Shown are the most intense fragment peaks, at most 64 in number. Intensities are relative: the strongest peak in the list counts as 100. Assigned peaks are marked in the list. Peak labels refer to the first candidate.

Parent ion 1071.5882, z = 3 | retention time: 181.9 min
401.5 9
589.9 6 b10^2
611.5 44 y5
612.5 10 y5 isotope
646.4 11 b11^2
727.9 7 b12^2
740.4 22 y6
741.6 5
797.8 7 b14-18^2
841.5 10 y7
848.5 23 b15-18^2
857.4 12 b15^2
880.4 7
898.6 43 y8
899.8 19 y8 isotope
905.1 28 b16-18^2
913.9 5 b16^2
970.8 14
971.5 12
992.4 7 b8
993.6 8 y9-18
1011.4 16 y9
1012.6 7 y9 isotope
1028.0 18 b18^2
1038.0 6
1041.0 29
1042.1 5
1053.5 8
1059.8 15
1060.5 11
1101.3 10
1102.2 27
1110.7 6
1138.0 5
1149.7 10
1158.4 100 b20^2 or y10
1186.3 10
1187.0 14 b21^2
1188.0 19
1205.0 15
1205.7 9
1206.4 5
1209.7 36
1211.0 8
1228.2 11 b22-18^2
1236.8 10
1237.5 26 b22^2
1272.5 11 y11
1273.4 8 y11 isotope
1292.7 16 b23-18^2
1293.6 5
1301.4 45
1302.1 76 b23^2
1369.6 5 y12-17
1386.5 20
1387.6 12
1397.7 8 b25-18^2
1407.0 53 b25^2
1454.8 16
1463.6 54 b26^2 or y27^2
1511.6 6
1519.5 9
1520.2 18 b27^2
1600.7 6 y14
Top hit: (+229.16)-GHAGLLVDGELYSATLNNFLGTEPIILR
How sure: 99%
Lower-ranked matches: -
Elemental formula: C143[13C]4H235N36[15N]O43
Precursor mass error: -0.5 ppm
Backbone bonds with an ion: 16 of 27
Source protein: Semaphorin-4C (SEMA4C, Q9C0C4)
Neutral mass: 3211.743 Da

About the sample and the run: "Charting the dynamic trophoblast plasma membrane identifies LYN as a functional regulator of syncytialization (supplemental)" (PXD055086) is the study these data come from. Sample organism: Homo sapiens. Proteolytic enzyme: trypsin. MS instrument: Orbitrap Fusion Lumos | fragmentation: CID. Fragment tolerance: 0.5 m/z.